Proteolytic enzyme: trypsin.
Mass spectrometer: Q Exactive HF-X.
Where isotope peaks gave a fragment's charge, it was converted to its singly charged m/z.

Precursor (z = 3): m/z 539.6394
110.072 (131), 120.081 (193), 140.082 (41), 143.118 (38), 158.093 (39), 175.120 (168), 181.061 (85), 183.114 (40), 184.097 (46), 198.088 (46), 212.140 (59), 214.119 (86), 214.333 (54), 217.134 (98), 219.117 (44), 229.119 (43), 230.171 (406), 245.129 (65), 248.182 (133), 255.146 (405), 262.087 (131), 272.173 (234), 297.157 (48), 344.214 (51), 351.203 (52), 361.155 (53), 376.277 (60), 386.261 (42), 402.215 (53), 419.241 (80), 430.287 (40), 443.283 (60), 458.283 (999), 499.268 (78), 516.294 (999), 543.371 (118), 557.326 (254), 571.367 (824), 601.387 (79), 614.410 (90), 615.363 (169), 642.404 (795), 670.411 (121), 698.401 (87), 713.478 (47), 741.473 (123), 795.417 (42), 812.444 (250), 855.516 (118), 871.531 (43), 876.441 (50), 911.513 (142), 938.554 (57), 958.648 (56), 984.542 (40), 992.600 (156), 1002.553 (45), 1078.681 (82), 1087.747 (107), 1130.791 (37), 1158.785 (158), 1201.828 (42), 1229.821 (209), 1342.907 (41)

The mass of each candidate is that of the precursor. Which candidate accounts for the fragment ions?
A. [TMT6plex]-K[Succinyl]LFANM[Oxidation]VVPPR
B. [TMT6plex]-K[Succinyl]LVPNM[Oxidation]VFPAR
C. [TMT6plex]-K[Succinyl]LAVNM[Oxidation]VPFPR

C; [TMT6plex]-K[Succinyl]LAVNM[Oxidation]VPFPR.

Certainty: 90%
Annotation: immonium F 120.081, y1-NH3 158.093, y1 175.120, internal-VN 214.119, internal-PF-CO 217.134, tag ion 230.171, internal-PF 245.129, y2-NH3 255.146, internal-NM[Oxidation] 262.087, y2 272.173, internal-VNM[Oxidation] 361.155, y3-NH3 402.215, y3 419.241, a1 430.287, b1 458.283, y4-NH3 499.268, y4 516.294, a2 543.371, b2 571.367, a3 614.410, y5 615.363, b3 642.404, y6-CH4SO 698.401, a4 713.478, b4 741.473, y7-CH4SO 812.444, b5 855.516, y7 876.441, y8-CH4SO 911.513, b6-CH4SO 938.554, b6-H2O 984.542, b6 1002.553